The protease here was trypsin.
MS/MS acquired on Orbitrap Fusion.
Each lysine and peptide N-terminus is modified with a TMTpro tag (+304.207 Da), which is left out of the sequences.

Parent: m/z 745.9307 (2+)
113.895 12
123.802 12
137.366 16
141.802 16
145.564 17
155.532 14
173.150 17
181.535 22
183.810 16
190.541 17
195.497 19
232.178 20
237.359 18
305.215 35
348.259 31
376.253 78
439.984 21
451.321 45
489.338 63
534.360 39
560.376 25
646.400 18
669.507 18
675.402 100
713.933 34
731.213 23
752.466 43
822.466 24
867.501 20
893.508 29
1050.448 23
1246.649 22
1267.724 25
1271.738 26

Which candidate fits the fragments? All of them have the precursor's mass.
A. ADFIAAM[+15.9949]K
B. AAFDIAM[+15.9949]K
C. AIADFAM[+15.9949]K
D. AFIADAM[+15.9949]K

Answer: C
Number of matched b and y ions: 4 for A, 4 for B, 7 for C and 4 for D.

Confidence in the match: 99%
Fragment annotation:
675.402  b4+
376.253  b1+
489.338  b2+
451.321  y1+
752.466  y4-CH4SO+
534.360  y2-CH4SO+
305.215  whole tag
713.933  parent-CH4SO++
348.259  a1+
893.508  b6+
560.376  b3+
822.466  b5+